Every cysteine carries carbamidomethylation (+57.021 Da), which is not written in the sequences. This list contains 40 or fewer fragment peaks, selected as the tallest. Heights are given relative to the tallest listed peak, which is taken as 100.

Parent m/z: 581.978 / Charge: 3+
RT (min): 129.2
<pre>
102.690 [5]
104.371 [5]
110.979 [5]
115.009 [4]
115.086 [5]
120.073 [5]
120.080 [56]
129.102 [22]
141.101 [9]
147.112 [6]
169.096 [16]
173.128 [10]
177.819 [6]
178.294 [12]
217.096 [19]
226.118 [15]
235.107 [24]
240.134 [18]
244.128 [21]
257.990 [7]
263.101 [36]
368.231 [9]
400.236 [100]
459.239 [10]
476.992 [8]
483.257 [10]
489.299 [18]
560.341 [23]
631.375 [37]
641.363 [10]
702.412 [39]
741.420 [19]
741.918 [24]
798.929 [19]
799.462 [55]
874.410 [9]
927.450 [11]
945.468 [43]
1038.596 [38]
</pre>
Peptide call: FDTVDKPAAPAAATQLK, 99%
Formula: C78H126N20O25; Monoisotopic mass: 1742.9203 Da; Bond coverage: 10 of 16; Organism: Methanococcus maripaludis; Observed mass: 1742.912 Da
Ions assigned:
m/z 120.080: imm. F
m/z 129.102: y1-H2O
m/z 141.101: int(PA-CO)
m/z 147.112: y1
m/z 169.096: int(PA)
m/z 235.107: a2
m/z 240.134: int(PAA)
m/z 244.128: int(DK)
m/z 263.101: b2
m/z 368.231: int(KPAA)
m/z 400.236: y8^2
m/z 489.299: y4
m/z 560.341: y5
m/z 631.375: y6
m/z 641.363: y13^2
m/z 702.412: y7
m/z 741.420: y15^2
m/z 741.918: y15^2 13C
m/z 798.929: y16^2
m/z 799.462: y8
m/z 927.450: b9-H2O
m/z 945.468: b9
m/z 1038.596: y11

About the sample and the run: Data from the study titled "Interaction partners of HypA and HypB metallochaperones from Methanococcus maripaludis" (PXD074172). The analysed material came from Methanococcus maripaludis. Experimental condition: material: Strep-Tactin affinity-purified protein complexes. enzyme=trypsin. The spectra were recorded on Orbitrap Fusion Lumos.